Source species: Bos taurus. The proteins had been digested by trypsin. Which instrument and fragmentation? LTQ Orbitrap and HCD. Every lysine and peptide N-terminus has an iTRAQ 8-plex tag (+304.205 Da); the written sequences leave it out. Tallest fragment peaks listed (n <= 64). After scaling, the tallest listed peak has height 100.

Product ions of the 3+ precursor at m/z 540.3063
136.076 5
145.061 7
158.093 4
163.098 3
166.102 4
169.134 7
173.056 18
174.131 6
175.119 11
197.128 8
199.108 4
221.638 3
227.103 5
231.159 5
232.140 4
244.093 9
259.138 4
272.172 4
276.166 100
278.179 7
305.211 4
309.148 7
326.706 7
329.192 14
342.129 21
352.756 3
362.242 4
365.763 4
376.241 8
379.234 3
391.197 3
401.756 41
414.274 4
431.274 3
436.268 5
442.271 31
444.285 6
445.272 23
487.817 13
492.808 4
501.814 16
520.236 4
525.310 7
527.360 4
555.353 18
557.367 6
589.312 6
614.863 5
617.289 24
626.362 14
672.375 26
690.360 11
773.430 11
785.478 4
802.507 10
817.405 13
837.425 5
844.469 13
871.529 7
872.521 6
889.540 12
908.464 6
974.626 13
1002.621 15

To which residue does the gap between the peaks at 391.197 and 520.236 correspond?
They sit 129.039 apart, and that matches glutamate (E) (residue mass 129.043).

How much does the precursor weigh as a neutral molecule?
It comes to 1617.897 Da, via (m/z − 1.00728) × 3.

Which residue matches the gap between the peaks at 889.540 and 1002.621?
The distance between the peaks is 113.081, which fits the residue mass of leucine or isoleucine (L/I), 113.084.

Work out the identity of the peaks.
175.119 → y_1
276.166 → y_2
391.197 → y_3
520.236 → y_4
617.289 → y_5
309.148 → y_5++
817.405 → y_7
231.159 → b_1++
802.507 → b_4
401.756 → b_4++
889.540 → b_5
445.272 → b_5++
1002.621 → b_6
501.814 → b_6++
614.863 → b_8++
672.375 → b_9++
158.093 → y_1-NH3
259.138 → y_2-NH3
557.367 → b_2-NH3
785.478 → b_4-NH3
871.529 → b_5-H2O
872.521 → b_5-NH3
436.268 → b_5-H2O++
492.808 → b_6-H2O++
974.626 → a_6
199.108 → internal PE-CO
227.103 → internal PE
342.129 → internal PED
305.211 → intact tag

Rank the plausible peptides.
RLLDSLPEDTR
Confidence: 0.99
Alternative assignments: nothing close

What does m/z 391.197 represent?
Peak at m/z 391.197, assigned y_3: the last 3 residues (DTR), charge 1+.

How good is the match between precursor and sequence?
Calculated m/z: 540.3070; error: -1.4 ppm.